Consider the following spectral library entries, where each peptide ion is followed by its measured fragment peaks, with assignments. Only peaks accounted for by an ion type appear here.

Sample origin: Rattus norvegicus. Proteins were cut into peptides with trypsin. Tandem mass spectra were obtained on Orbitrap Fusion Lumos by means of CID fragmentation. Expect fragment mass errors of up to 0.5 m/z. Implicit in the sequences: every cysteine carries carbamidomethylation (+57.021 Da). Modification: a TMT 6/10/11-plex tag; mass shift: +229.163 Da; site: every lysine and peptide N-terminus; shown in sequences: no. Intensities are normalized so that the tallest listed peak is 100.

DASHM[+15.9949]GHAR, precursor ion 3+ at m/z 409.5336
add_peak(175.02, 2)[y1]  add_peak(320.76, 9)[b4++]
add_peak(345.20, 2)[b1]  add_peak(388.25, 100)[a2]
add_peak(394.20, 6)[b5++]  add_peak(403.73, 9)[parent-H2O+++]
add_peak(440.22, 6)[y4]  add_peak(441.68, 6)[y8++]
add_peak(503.35, 4)[b3]  add_peak(504.18, 1)[b3 isotope]
add_peak(587.17, 3)[y5]  add_peak(640.39, 3)[b4]
Assignment confidence: 99%

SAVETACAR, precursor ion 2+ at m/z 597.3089
add_peak(317.24, 8)[b1]  add_peak(388.20, 15)[b2]
add_peak(487.25, 14)[b3]  add_peak(578.26, 29)[y5]
add_peak(579.19, 13)[y5 isotope]  add_peak(588.33, 100)[parent-H2O++]
add_peak(616.32, 24)[b4]  add_peak(707.32, 13)[y6]
add_peak(717.36, 11)[b5]  add_peak(788.38, 21)[b6]
add_peak(806.38, 13)[y7]  add_peak(877.42, 20)[y8]
add_peak(948.49, 14)[b7]  add_peak(1019.52, 12)[b8]
Assignment confidence: 99%

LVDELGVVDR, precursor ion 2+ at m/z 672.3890
add_peak(343.26, 23)[b1]  add_peak(557.32, 100)[b3]
add_peak(558.26, 18)[b3 isotope]  add_peak(658.41, 50)[y6]
add_peak(663.52, 86)[parent-H2O++]  add_peak(686.39, 26)[b4]
add_peak(787.44, 84)[y7]  add_peak(856.53, 25)[b6]
add_peak(902.47, 24)[y8]  add_peak(955.55, 26)[b7]
add_peak(1001.50, 45)[y9]  add_peak(1054.68, 18)[b8]
add_peak(1169.67, 95)[b9]
Assignment confidence: 99%

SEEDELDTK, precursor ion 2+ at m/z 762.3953
add_peak(376.24, 11)[y1]  add_peak(446.23, 11)[b2]
add_peak(477.29, 100)[y2]  add_peak(478.28, 30)[y2 isotope]
add_peak(575.26, 12)[b3]  add_peak(592.31, 12)[y3]
add_peak(690.26, 48)[b4]  add_peak(705.31, 16)[y4]
add_peak(753.81, 57)[parent-H2O++]  add_peak(819.44, 10)[b5]
add_peak(834.47, 28)[y5]  add_peak(932.39, 9)[b6]
add_peak(949.43, 12)[y6]  add_peak(1047.47, 59)[b7]
Assignment confidence: 99%

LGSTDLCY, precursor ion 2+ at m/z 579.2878
add_peak(182.15, 11)[y1]  add_peak(324.13, 7)[y2-H2O]
add_peak(342.09, 50)[y2]  add_peak(455.11, 6)[y3]
add_peak(487.43, 4)[b3]  add_peak(570.22, 31)[y4]
add_peak(703.34, 13)[b5]  add_peak(816.46, 100)[b6]
add_peak(976.48, 96)[b7]
Assignment confidence: 99%